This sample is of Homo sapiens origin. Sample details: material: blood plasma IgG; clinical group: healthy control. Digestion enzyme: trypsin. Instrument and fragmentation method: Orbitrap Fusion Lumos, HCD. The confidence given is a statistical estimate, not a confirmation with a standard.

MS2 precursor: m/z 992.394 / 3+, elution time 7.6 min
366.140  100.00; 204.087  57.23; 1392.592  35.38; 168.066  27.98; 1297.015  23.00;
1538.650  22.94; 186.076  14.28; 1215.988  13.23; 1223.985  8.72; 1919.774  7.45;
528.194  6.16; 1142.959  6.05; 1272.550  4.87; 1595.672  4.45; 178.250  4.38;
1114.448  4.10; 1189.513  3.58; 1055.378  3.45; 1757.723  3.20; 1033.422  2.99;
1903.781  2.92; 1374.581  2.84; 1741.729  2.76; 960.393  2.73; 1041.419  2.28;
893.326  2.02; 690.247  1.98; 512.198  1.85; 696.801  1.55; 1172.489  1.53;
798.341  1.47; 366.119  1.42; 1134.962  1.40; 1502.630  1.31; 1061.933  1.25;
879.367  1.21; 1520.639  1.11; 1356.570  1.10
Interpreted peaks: -
Suggested sequence: unidentified